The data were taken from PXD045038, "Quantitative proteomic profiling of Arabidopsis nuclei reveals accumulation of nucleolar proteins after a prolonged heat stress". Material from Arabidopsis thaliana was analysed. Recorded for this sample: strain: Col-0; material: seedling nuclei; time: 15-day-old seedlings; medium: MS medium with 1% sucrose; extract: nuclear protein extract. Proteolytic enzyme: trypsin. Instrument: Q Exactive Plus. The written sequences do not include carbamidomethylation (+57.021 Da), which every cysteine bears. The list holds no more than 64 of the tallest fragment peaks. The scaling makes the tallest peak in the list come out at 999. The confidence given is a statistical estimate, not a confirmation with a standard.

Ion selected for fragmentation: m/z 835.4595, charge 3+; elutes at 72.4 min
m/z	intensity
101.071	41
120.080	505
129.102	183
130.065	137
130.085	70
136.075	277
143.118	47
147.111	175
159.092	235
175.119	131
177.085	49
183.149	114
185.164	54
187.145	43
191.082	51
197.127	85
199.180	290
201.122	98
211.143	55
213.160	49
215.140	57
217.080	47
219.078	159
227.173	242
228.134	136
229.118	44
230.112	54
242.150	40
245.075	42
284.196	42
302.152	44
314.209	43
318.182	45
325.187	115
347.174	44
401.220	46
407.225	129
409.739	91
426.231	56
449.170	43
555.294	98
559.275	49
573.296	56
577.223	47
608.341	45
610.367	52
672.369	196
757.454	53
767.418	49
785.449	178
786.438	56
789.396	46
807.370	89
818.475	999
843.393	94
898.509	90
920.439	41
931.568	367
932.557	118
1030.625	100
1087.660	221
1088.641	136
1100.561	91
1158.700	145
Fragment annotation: {"y1+ +K": 147.111, "y3++ +FV": 197.127, "y5+ +NT": 608.341, "y7+ +PL": 818.475, "y7++": 409.739, "y8+ +I": 931.568, "y9+ +V": 1030.625, "y10+ +G": 1087.660, "y11+ +A": 1158.700, "b2+ +LL": 227.173, "b3+ +S": 314.209, "b6+ +ETQ": 672.369, "b7+ +L": 785.449, "b8+ +L": 898.509, "b10+ +SD": 1100.561, "y1-H2O+": 129.102, "y1-NH3+": 130.085, "b7-H2O+": 767.418, "a2+": 199.180, "internal-IP-CO": 183.149, "internal-VI-CO": 185.164, "internal-LS": 201.122, "internal-IP": 211.143, "internal-VI": 213.160, "internal-SE": 217.080, "internal-M(+15.99)A": 219.078, "internal-LN": 228.134, "internal-TQ": 230.112, "internal-QL": 242.150, "internal-PLN": 325.187, "internal-PLNT": 426.231, "internal-SDVM(+15.99)": 449.170, "imm Q": 101.071, "imm F": 120.080}
Leading candidate: LLSETQLLSDVM(+15.99)AGVIPLNTFVK
Certainty: confident
Mods: oxidation on M12 | Chemical formula: C113H190N26O35S | Precursor mass error: -1.6 ppm | Bonds covered: 14 of 22